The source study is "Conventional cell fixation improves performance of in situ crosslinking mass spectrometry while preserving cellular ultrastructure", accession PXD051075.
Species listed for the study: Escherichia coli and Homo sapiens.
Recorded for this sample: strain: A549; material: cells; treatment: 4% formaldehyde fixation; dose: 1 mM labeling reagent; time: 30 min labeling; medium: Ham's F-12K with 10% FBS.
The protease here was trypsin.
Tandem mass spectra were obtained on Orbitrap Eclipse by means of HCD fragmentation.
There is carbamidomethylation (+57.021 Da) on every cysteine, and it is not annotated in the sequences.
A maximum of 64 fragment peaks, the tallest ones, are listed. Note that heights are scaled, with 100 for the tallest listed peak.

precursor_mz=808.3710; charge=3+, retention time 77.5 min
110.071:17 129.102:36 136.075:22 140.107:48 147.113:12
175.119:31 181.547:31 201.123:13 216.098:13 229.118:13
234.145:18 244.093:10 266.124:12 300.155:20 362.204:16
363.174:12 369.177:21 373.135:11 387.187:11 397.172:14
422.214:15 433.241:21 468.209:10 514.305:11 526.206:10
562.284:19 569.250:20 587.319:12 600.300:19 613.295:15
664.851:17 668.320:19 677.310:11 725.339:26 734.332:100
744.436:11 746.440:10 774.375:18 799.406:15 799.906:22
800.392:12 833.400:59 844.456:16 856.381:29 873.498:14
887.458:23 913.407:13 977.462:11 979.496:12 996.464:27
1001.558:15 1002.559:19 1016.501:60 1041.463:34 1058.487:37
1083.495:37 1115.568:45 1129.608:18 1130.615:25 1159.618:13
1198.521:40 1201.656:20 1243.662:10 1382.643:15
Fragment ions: 734.332 y7+ | 833.400 y8+ | 1198.521 y11+ | 1083.495 y10+ | 129.102 y1-H2O+ | 1041.463 b10+ | 856.381 b8+ | 996.464 y9+ | 725.339 b7+ | 136.075 imm Y | 369.177 int K[Propionyl]DS-H2O | 433.241 y4+ | 300.155 int K[Propionyl]D | 569.250 b5+ | 668.320 b6+ | 562.284 y5+ | 234.145 y2+ | 110.071 imm H | 362.204 y3+ | 613.295 b11++ | 422.214 b4+ | 1382.643 y12+ | 216.098 int QS | 913.407 b9+ | 266.124 b2+ | 147.113 y1+ | 363.174 b7++ | 677.310 y6+ | 373.135 int GDEA | 387.187 int K[Propionyl]DS | 977.462 b10-CH4SO+
Assignment: HQGVM[Oxidation]VGMGQK[Propionyl]DSYVGDEAQSK (highly likely)
Modifications: oxidation on M5 and propionylation on K11
Calculated monoisotopic mass: 2422.0893 Da
Share of listed intensity explained: 53%
Bond coverage: 19 of 21
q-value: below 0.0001